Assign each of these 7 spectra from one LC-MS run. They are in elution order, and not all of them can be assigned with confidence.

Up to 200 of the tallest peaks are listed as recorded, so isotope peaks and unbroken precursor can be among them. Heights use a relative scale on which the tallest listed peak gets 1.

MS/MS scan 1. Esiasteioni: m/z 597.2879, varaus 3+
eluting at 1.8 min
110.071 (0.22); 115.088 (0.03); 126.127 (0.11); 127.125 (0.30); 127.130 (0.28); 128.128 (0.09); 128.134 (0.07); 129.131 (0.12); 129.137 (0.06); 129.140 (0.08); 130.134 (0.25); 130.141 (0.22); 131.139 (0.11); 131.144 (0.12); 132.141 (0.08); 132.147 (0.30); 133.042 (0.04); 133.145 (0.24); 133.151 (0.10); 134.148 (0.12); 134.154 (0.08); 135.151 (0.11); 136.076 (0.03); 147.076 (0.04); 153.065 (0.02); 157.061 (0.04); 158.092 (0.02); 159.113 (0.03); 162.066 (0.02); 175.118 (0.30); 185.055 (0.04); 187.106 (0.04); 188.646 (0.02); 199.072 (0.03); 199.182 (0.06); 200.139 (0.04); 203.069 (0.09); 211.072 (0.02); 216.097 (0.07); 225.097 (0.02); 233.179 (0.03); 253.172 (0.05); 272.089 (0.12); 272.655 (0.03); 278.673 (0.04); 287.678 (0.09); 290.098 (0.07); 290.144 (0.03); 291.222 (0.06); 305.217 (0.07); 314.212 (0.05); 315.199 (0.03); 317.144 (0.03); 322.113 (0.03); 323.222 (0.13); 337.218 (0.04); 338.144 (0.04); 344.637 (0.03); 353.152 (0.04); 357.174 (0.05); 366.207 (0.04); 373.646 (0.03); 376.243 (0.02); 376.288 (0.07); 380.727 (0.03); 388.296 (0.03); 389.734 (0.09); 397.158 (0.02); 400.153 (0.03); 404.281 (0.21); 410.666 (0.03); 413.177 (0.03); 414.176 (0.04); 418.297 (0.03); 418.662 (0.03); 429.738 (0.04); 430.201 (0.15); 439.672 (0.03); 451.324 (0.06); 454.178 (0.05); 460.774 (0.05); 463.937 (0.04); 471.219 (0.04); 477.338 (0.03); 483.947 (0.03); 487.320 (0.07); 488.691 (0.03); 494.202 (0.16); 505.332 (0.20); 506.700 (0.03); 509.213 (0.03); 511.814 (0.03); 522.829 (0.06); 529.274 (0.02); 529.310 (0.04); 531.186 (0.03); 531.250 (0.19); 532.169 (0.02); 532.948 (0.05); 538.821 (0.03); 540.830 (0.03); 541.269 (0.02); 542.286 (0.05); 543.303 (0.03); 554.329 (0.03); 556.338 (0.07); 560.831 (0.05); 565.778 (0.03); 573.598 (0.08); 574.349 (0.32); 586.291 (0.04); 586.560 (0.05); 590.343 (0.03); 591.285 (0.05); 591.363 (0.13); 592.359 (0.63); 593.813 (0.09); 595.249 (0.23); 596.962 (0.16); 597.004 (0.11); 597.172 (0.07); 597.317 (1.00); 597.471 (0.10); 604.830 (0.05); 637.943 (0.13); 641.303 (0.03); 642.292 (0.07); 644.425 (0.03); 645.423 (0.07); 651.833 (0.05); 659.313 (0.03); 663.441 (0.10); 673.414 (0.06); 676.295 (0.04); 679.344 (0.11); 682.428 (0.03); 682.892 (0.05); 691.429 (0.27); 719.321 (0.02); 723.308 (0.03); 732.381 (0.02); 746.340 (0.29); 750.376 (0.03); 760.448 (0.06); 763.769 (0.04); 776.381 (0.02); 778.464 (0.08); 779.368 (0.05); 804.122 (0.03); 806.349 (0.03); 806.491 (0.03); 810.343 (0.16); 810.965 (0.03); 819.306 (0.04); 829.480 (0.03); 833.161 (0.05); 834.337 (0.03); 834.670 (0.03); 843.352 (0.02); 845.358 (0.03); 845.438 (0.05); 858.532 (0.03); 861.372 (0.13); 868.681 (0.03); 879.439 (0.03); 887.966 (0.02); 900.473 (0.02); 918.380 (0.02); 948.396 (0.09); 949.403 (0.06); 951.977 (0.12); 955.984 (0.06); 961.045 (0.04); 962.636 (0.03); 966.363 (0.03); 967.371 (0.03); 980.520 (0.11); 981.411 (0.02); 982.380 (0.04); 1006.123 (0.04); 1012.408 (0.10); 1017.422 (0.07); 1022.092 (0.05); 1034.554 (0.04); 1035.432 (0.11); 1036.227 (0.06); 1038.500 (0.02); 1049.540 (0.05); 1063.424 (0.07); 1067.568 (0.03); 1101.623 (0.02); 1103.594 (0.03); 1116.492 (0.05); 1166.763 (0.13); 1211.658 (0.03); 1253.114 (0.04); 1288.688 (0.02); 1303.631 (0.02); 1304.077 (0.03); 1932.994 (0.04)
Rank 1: [TMTpro]-VTSVSSDSQTGM[Oxidation]DR (near certain)
Mass error: -3.7 ppm; Explained intensity: 50%; Bonds covered: 11 of 13; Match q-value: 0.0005; Source protein: Receptor-type tyrosine-protein phosphatase zeta (PTPRZ1, P23471); Residues: 1487-1500
Annotation:
175.118,y1
290.144,y2
494.202,y4
595.249,y5
723.308,y6
810.343,y7
1012.408,y9
506.700,y9++
404.281,b1
505.332,b2
592.359,b3
691.429,b4
778.464,b5
980.520,b7
1067.568,b8
158.092,y1-NH3
430.201,y4-CH4SO
531.250,y5-CH4SO
659.313,y6-CH4SO
353.152,y6-H2O++
746.340,y7-CH4SO
397.158,y7-NH3++
861.372,y8-CH4SO
454.178,y8-H2O++
948.396,y9-CH4SO
1035.432,y10-CH4SO
487.320,b2-H2O
574.349,b3-H2O
673.414,b4-H2O
760.448,b5-H2O
1049.540,b8-H2O
376.288,a1
477.338,a2
591.285,precursor-H2O+++
272.089,int SSD-H2O
290.098,int SSD
317.144,int SQT
126.127,reporter ion
127.125,reporter ion
127.130,reporter ion
128.128,reporter ion
128.134,reporter ion
129.131,reporter ion
129.137,reporter ion
129.140,reporter ion
130.134,reporter ion
130.141,reporter ion
131.139,reporter ion
131.144,reporter ion
132.141,reporter ion
132.147,reporter ion
133.145,reporter ion
133.151,reporter ion
134.148,reporter ion
134.154,reporter ion
135.151,reporter ion
949.403,y9-CH4SO M+1

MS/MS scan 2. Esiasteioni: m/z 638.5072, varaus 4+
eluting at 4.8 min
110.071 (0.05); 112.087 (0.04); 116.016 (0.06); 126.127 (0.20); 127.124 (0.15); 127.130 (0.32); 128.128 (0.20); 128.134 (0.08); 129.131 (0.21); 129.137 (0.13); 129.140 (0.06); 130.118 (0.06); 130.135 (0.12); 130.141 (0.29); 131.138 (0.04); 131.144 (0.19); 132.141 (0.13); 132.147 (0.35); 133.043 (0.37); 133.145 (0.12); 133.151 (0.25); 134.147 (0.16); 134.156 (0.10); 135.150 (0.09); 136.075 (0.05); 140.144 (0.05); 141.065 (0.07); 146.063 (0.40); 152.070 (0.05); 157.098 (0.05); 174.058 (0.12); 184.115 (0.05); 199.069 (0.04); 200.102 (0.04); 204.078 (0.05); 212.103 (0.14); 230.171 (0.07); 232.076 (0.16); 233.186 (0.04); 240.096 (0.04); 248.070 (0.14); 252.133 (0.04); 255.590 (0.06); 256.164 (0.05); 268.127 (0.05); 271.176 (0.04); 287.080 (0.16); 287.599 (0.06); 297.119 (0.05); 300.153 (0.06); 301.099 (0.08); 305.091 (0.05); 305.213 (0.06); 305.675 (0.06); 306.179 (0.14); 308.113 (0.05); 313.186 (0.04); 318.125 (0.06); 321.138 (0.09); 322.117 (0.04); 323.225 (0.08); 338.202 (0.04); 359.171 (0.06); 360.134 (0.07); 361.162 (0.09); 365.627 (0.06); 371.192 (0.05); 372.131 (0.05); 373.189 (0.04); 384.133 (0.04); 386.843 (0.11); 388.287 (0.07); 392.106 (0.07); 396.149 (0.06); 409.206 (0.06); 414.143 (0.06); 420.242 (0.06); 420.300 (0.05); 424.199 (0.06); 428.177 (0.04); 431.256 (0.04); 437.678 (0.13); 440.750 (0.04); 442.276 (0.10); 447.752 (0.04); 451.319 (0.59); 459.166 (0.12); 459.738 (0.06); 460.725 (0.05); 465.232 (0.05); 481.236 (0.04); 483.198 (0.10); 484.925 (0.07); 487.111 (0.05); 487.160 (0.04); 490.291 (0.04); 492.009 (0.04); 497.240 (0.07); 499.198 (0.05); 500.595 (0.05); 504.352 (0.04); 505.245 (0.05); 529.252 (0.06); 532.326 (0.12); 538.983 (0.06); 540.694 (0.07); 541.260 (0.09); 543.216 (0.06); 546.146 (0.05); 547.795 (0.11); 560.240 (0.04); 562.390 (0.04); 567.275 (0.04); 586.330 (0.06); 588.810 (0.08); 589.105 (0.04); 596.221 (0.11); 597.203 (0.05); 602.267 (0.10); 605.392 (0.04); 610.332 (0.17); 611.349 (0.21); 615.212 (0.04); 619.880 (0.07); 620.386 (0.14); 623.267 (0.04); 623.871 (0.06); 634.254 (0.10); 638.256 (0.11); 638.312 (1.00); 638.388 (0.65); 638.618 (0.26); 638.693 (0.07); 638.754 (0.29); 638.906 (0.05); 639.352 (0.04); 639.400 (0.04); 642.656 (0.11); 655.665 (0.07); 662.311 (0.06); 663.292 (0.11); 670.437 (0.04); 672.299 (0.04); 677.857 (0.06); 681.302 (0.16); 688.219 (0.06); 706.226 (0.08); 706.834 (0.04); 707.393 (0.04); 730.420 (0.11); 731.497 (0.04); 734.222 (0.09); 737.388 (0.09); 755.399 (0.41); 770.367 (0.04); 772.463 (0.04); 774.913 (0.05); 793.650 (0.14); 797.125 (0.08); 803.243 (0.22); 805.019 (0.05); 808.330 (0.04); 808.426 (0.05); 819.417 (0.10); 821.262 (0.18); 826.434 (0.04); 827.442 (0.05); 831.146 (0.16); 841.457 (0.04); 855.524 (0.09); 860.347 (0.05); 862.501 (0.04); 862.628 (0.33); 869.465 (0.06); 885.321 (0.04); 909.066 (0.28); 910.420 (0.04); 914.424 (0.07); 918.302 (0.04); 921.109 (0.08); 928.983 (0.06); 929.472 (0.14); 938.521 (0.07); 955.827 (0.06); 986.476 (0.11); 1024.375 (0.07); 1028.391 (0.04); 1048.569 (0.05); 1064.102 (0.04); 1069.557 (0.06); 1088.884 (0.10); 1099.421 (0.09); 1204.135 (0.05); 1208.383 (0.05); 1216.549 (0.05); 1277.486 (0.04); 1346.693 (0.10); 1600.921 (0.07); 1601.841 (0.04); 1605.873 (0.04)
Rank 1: [Acetyl]-MDPNC[Carbamidomethyl]SC[Carbamidomethyl]SPVGSC[Carbamidomethyl]AC[Carbamidomethyl]AGSC[Carbamidomethyl]K[TMTpro] (very likely)
Mass error: -2.5 ppm; Explained intensity: 35%; Bonds covered: 8 of 19; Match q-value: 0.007; Source protein: Metallothionein-1X (MT1X, P80297); Residues: 1-20
Annotation:
451.319,y1
611.349,y2
306.179,y2++
755.399,y4
826.434,y5
986.476,y6
529.252,y7++
681.302,y10++
174.058,b1
737.388,y4-H2O
808.426,y5-H2O
672.299,y10-H2O++
770.367,y12-H2O++
146.063,a1
634.254,precursor-NH3++++
287.080,int GSC[Carbamidomethyl]-H2O
305.091,int GSC[Carbamidomethyl]
360.134,int AC[Carbamidomethyl]AG
372.131,int PNC[Carbamidomethyl]
392.106,int C[Carbamidomethyl]AC[Carbamidomethyl]
459.166,int PNC[Carbamidomethyl]S
487.160,int DPNC[Carbamidomethyl]
706.226,int PNC[Carbamidomethyl]SC[Carbamidomethyl]S
133.043,C(cam) immonium
305.213,intact tag
126.127,reporter ion
127.124,reporter ion
127.130,reporter ion
128.128,reporter ion
128.134,reporter ion
129.131,reporter ion
129.137,reporter ion
129.140,reporter ion
130.135,reporter ion
130.141,reporter ion
131.138,reporter ion
131.144,reporter ion
132.141,reporter ion
132.147,reporter ion
133.145,reporter ion
133.151,reporter ion
134.147,reporter ion
134.156,reporter ion
135.150,reporter ion

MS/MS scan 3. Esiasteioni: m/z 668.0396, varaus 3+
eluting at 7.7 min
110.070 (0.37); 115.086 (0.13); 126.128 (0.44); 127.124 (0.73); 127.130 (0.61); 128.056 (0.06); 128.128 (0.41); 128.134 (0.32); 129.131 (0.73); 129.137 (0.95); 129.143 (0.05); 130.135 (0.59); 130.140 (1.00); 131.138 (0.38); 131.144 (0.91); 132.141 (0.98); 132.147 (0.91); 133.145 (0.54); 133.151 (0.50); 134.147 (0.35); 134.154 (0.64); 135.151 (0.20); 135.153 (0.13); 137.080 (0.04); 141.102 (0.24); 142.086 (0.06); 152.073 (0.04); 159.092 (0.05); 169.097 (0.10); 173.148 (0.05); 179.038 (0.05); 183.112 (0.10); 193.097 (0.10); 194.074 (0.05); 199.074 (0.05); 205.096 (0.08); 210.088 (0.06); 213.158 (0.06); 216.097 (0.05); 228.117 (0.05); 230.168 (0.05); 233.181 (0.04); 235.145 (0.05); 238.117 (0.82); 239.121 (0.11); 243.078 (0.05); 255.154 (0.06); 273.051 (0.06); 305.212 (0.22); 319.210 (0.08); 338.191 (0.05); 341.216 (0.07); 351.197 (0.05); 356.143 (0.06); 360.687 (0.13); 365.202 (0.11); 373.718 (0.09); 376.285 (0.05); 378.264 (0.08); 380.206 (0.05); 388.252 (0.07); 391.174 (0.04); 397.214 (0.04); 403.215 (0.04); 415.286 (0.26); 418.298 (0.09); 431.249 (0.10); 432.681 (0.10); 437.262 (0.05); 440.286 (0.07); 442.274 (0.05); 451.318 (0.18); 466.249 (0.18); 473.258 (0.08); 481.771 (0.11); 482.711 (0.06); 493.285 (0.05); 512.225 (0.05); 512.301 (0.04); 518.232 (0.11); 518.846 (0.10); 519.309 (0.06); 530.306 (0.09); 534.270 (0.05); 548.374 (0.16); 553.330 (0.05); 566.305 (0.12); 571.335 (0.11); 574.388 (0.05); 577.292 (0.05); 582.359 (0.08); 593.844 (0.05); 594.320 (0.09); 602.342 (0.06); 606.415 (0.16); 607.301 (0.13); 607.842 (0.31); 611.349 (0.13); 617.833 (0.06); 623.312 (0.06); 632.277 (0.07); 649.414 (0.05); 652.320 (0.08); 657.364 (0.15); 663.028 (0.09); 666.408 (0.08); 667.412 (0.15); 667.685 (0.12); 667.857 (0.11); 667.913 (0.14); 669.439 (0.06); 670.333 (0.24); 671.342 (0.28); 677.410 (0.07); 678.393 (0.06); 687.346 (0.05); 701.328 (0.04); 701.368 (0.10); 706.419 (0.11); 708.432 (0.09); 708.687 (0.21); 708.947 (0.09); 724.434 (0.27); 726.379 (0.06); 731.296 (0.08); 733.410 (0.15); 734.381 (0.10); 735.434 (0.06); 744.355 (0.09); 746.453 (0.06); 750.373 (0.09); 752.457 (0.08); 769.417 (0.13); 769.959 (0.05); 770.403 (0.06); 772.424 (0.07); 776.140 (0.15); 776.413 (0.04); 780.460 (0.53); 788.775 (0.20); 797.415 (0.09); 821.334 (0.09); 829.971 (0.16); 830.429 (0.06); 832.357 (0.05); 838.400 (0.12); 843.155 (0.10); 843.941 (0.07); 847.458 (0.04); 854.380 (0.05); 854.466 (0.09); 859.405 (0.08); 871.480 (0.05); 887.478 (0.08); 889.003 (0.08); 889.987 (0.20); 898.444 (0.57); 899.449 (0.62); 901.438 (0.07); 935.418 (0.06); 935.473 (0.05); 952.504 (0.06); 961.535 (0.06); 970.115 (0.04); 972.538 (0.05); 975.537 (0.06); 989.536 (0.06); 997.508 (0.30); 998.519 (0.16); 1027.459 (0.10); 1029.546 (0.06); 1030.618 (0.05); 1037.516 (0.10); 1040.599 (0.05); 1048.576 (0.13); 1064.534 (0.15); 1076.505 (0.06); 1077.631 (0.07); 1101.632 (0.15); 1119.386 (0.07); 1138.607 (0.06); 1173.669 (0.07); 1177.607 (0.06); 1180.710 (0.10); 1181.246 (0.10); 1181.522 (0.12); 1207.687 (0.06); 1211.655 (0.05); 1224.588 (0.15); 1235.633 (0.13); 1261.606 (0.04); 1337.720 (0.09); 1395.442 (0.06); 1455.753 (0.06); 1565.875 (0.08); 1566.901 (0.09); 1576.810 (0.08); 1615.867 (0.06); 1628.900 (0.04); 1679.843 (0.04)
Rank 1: [TMTpro]-TFINLM[Oxidation]THIC[Carbamidomethyl]K[TMTpro] (very likely)
Mass error: -3.3 ppm; Explained intensity: 46%; Bonds covered: 8 of 10; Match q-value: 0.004; Source protein: V-type proton ATPase subunit H (ATP6V1H, Q9UI12); Residues: 76-86
Annotation:
451.318,y1
611.349,y2
724.434,y3
431.249,y4++
481.771,y5++
553.330,b2
666.408,b3
780.460,b4
594.320,y2-NH3
706.419,y3-H2O
473.258,y5-NH3++
378.264,a1
752.457,a4
110.070,H immonium
305.212,intact tag
126.128,reporter ion
127.124,reporter ion
127.130,reporter ion
128.128,reporter ion
128.134,reporter ion
129.131,reporter ion
129.137,reporter ion
129.143,reporter ion
130.135,reporter ion
130.140,reporter ion
131.138,reporter ion
131.144,reporter ion
132.141,reporter ion
132.147,reporter ion
133.145,reporter ion
133.151,reporter ion
134.147,reporter ion
134.154,reporter ion
135.151,reporter ion
135.153,reporter ion

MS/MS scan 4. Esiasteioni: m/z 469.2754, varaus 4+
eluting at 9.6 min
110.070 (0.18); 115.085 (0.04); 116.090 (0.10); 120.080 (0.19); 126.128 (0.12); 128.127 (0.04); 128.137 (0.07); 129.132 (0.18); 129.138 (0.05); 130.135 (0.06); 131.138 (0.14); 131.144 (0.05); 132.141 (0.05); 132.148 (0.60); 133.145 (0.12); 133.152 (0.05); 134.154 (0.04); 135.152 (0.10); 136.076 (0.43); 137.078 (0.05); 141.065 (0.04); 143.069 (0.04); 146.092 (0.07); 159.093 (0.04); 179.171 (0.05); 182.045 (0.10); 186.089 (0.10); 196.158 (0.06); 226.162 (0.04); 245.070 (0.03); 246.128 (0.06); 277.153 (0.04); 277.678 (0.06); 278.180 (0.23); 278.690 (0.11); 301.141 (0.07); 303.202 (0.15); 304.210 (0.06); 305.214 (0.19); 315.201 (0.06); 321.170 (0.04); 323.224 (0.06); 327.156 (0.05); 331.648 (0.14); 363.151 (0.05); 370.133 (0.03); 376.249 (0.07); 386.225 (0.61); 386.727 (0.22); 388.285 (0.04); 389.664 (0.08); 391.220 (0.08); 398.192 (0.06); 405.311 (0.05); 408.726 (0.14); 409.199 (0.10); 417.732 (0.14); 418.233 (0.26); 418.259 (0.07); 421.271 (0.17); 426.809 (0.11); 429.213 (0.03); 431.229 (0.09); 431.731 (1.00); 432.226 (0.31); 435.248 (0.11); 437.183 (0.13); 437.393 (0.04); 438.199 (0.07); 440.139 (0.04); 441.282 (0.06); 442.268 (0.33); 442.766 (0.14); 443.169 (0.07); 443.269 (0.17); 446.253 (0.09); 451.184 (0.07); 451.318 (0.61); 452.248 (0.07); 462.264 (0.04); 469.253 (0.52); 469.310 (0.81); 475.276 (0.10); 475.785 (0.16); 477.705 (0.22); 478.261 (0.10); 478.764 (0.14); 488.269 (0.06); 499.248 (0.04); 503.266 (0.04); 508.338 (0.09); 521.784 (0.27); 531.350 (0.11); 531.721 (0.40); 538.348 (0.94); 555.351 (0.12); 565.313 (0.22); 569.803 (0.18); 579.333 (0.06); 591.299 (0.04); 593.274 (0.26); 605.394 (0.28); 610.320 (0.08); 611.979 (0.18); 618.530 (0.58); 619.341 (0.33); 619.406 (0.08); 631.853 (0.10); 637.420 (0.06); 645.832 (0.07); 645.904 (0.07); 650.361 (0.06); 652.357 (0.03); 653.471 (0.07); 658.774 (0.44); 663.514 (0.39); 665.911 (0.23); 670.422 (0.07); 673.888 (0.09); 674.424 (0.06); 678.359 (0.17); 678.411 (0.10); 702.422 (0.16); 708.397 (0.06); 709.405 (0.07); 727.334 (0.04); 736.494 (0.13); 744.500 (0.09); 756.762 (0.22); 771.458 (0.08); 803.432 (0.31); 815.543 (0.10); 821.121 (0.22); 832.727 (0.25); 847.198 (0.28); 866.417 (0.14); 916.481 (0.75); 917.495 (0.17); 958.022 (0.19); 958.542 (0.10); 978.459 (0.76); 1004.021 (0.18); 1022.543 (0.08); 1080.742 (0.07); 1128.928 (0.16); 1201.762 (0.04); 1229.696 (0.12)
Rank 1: [TMTpro]-HLFC[Carbamidomethyl]LYVVSK[TMTpro] (near certain)
Mass error: -3.0 ppm; Explained intensity: 32%; Bonds covered: 9 of 9; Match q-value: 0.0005; Source protein: Carnitine O-palmitoyltransferase 1, liver isoform (CPT1A, P50416); Residues: 656-665
Annotation:
451.318,y1
226.162,y1++
538.348,y2
637.420,y3
736.494,y4
442.268,b1
555.351,b2
278.180,b2++
702.422,b3
431.731,b4++
488.269,b5++
569.803,b6++
619.341,b7++
619.406,y3-H2O
441.282,y5-H2O++
708.397,y9-NH3++
610.320,b7-H2O++
674.424,a3
437.183,int C[Carbamidomethyl]LY
110.070,H immonium
120.080,F immonium
136.076,Y immonium
305.214,intact tag
126.128,reporter ion
128.127,reporter ion
128.137,reporter ion
129.132,reporter ion
129.138,reporter ion
130.135,reporter ion
131.138,reporter ion
131.144,reporter ion
132.141,reporter ion
132.148,reporter ion
133.145,reporter ion
133.152,reporter ion
134.154,reporter ion
135.152,reporter ion
137.078,Y immonium M+1
443.269,b1 M+1

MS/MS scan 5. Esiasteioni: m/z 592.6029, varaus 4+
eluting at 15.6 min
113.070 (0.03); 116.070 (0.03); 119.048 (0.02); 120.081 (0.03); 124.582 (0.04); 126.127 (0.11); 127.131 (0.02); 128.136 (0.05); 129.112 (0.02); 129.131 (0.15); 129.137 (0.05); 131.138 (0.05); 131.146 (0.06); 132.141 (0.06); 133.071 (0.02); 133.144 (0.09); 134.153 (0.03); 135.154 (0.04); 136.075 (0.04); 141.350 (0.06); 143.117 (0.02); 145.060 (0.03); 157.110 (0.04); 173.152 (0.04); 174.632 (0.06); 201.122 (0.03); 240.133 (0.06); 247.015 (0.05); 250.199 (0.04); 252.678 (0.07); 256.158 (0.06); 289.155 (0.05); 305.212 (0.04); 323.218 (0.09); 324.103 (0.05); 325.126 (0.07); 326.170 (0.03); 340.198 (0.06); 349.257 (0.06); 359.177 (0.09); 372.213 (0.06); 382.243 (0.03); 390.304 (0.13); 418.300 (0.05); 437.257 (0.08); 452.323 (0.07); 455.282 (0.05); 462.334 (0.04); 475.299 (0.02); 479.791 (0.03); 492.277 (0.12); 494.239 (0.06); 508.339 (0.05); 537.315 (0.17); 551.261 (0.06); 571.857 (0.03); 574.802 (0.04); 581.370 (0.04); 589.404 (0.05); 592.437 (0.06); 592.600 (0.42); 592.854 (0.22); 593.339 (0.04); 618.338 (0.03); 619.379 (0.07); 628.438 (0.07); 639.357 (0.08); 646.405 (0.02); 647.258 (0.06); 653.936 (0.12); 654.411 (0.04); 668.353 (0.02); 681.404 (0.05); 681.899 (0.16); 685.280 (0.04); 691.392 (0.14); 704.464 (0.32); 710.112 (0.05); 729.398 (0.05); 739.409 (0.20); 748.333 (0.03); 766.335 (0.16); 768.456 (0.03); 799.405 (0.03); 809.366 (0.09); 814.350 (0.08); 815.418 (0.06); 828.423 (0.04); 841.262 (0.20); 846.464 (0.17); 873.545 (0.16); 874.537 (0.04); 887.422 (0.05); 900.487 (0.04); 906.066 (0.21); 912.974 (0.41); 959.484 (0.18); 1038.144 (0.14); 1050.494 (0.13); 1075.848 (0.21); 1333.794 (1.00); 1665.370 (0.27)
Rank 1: [TMTpro]-ILGLGDLGVYGMGIPVGK[TMTpro] (very likely)
Mass error: -2.9 ppm; Explained intensity: 18%; Bonds covered: 5 of 17; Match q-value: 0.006; Source protein: NAD-dependent malic enzyme, mitochondrial (ME2, P23368); Residues: 166-183
Annotation:
508.339,y2
704.464,y4
691.392,y11++
418.300,b1
873.545,b6
589.404,y3-H2O
390.304,a1
136.075,Y immonium
126.127,reporter ion
127.131,reporter ion
128.136,reporter ion
129.131,reporter ion
129.137,reporter ion
131.138,reporter ion
131.146,reporter ion
132.141,reporter ion
133.144,reporter ion
134.153,reporter ion
135.154,reporter ion

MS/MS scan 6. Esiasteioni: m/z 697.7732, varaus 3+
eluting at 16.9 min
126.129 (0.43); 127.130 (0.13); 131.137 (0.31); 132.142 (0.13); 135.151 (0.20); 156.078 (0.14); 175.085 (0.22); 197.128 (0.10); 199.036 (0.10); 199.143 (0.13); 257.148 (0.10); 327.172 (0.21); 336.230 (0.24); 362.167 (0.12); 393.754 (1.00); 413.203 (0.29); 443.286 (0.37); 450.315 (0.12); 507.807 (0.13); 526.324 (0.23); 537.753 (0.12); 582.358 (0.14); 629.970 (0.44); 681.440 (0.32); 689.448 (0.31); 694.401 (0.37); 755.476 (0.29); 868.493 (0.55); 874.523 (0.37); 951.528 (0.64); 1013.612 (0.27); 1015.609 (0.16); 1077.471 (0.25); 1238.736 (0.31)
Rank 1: [TMTpro]-ILASPVELALVVMK[TMTpro] (toss-up)
Annotation:
582.358,y2
681.440,y3
689.448,b4
126.129,reporter ion
127.130,reporter ion
131.137,reporter ion
132.142,reporter ion
135.151,reporter ion

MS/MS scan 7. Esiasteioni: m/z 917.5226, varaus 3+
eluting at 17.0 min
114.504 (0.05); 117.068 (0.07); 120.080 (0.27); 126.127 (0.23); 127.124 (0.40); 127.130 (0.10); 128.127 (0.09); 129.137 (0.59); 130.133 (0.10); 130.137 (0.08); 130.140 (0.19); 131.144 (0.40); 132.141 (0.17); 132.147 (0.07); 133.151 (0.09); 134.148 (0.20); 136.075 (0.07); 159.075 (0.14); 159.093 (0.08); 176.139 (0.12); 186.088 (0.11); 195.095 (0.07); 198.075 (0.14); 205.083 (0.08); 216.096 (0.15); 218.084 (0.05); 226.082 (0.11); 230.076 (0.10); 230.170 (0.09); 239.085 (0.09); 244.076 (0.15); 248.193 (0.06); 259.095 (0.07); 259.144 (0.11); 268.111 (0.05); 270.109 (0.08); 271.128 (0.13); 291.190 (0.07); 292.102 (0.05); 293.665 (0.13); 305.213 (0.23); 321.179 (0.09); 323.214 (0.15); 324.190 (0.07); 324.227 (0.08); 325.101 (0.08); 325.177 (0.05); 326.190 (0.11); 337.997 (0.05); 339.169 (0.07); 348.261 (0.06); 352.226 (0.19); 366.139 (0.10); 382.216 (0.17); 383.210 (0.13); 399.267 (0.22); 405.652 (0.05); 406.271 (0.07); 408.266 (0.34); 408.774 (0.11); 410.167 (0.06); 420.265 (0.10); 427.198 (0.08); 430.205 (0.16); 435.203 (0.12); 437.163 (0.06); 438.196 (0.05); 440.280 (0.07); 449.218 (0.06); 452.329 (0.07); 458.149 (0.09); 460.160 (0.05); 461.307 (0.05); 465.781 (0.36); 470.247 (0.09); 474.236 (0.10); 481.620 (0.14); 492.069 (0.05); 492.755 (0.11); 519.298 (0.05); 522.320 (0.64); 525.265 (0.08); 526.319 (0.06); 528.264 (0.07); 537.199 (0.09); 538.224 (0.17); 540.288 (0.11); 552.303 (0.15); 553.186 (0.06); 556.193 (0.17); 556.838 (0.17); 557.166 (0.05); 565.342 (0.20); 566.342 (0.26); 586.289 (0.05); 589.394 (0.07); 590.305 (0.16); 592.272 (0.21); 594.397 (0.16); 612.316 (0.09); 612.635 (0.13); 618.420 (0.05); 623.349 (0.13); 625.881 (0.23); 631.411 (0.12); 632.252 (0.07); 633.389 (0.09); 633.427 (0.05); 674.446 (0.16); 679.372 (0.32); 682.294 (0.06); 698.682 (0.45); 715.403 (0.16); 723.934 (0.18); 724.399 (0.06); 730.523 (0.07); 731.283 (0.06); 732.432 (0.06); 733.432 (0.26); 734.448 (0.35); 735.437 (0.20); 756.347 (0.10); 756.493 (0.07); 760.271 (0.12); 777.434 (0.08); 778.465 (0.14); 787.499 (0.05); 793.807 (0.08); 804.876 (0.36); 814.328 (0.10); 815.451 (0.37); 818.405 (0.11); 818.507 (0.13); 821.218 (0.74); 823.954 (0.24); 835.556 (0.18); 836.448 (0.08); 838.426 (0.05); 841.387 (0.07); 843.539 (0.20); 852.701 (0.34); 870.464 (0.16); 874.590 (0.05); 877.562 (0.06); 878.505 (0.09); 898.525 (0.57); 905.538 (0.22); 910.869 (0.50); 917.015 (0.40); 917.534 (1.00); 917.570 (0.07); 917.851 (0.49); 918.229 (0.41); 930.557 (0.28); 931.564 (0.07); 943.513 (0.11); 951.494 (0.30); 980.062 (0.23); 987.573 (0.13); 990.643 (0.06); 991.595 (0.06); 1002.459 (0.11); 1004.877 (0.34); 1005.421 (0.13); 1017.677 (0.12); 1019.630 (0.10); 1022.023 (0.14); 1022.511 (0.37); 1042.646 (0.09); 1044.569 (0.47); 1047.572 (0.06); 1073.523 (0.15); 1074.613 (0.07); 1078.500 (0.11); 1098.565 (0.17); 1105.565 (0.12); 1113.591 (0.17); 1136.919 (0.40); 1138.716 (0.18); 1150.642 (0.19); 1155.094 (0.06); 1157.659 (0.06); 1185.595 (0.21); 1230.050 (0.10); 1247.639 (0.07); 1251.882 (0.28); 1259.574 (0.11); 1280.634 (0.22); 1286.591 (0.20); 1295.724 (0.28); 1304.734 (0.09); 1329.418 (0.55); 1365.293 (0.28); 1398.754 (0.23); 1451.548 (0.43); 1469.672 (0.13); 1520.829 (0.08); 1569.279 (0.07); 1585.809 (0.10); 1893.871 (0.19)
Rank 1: [TMTpro]-IGNILDLC[Carbamidomethyl]TALSALSGIPADK[TMTpro] (toss-up)
Annotation:
566.342,y2
734.448,y4
723.934,y12++
930.557,b6
1304.734,b9
623.349,y10-NH3++
715.403,y12-NH3++
305.213,intact tag
126.127,reporter ion
127.124,reporter ion
127.130,reporter ion
128.127,reporter ion
129.137,reporter ion
130.133,reporter ion
130.137,reporter ion
130.140,reporter ion
131.144,reporter ion
132.141,reporter ion
132.147,reporter ion
133.151,reporter ion
134.148,reporter ion
931.564,b6 M+1

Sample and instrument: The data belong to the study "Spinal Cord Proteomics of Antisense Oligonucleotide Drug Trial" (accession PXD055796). Source organism: Homo sapiens. Sample conditions: run type: fraction series; material: spinal cord tissue; extract: high-pH reversed-phase peptide fraction; fraction: 49. The digest was prepared with trypsin. The measurements used Orbitrap Astral as the mass spectrometer and HCD for fragmentation.